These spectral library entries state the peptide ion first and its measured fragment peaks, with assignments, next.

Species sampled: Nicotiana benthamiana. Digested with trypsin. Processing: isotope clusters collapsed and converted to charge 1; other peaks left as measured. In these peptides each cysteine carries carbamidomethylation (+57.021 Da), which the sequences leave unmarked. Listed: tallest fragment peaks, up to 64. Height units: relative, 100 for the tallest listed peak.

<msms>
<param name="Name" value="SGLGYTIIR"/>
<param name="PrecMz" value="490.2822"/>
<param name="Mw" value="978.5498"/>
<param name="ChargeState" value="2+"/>
<x>102.055 110.072 117.066 120.081 126.055 129.102 130.065 130.086 133.086 136.076 143.118 145.061 147.113 154.050 159.092 171.076 171.113 175.119 183.149 187.108 187.144 189.087 193.097 201.123 213.123 213.158 213.167 213.175 213.180 213.186 215.139 217.082 226.155 228.134 233.165 236.114 240.134 244.165 258.145 260.197 271.176 287.171 288.203 297.155 315.166 376.187 401.287 433.208 460.252 502.335 536.345 551.236 664.320 665.398 703.352 704.408 707.361 722.419 735.357 764.455 765.386 768.394 835.504 978.515</x>
<rel>2 3 3 13 2 12 2 6 2 13 6 8 8 2 3 3 5 14 3 7 2 9 2 2 2 3 6 4 4 2 3 8 4 2 2 3 3 11 7 3 2 2 6 2 3 2 6 2 2 25 2 4 6 21 2 2 5 100 15 8 4 2 6 4</rel>
<assignment>"" "" "a2" "" "" "" "" "" "" "Imm-Y" "GL-CO internal" "b2" "" "" "" "" "GL internal" "y1" "" "" "TI-CO internal" "" "" "" "" "" "" "" "" "" "TI internal" "" "" "GLG internal" "" "" "b3-H2O" "" "b3" "" "y2-NH3" "a4" "y2" "b4-H2O" "b4" "" "y3" "" "" "y4" "" "" "" "y5" "" "y6-H2O" "" "y6" "" "" "" "" "y7" ""</assignment>
</msms>
P(correct): 99%